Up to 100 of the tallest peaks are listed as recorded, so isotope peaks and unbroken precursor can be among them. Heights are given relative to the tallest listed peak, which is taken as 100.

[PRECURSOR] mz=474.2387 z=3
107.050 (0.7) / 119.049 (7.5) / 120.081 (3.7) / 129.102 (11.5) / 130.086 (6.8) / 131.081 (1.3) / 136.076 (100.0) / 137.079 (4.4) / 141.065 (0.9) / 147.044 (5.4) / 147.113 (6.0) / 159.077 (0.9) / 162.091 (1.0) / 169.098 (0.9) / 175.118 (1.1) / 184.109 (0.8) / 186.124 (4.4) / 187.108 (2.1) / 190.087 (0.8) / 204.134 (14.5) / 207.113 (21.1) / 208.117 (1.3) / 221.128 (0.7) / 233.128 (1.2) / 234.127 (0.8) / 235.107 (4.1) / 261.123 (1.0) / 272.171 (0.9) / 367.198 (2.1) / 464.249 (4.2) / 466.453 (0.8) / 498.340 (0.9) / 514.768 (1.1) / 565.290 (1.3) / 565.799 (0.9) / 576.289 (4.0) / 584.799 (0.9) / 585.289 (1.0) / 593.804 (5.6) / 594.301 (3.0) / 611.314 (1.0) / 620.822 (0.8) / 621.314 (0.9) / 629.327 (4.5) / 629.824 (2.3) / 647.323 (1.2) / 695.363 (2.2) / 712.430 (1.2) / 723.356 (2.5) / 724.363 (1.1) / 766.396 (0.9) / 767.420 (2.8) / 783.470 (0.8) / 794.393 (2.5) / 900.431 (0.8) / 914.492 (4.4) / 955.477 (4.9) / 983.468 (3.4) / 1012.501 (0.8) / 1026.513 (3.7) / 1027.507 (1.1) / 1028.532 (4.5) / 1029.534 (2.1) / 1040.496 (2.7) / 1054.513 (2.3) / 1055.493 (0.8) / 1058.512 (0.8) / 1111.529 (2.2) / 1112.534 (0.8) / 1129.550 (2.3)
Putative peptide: YAGTNFRFPYGK - secure, 99%
Calculated monoisotopic mass: 1419.6935 Da
Precursor mass error: +0.5 ppm
Matched intensity: 79%
From protein: Enolase (DPMN_159151, A0A9D4IQG2)
Residues: 424-435
Organism: Dreissena polymorpha
Annotated peaks:
m/z 120.08: F immonium
m/z 129.10: y1-18
m/z 130.09: y1-17
m/z 131.08: int(GT-28)
m/z 136.08: Y immonium
m/z 137.08: Y immonium M+1
m/z 141.07: int(GT-18)
m/z 147.11: y1
m/z 159.08: int(GT)
m/z 186.12: y2-18
m/z 187.11: y2-17
m/z 204.13: y2
m/z 207.11: a2
m/z 208.12: a2 M+1
m/z 233.13: int(PY-28)
m/z 235.11: b2
m/z 261.12: int(PY)
m/z 367.20: y3
m/z 464.25: y4
m/z 514.77: y8^2
m/z 565.29: y9^2
m/z 584.80: y10-18^2
m/z 585.29: y10-17^2
m/z 593.80: y10^2
m/z 594.30: y10^2 M+1
m/z 611.31: y5
m/z 629.33: y11^2
m/z 629.82: y11^2 M+1
m/z 767.42: y6
m/z 914.49: y7
m/z 1026.51: a9
m/z 1028.53: y8
m/z 1029.53: y8 M+1
m/z 1054.51: b9

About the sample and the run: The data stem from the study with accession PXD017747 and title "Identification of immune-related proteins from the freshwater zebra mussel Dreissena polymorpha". The sample was sourced from Dreissena polymorpha. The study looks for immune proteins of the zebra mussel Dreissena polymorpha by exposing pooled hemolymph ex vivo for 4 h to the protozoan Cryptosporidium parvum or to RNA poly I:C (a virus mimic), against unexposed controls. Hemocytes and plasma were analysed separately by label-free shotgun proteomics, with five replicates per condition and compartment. The sample was digested using trypsin. Data were collected on Q Exactive HF.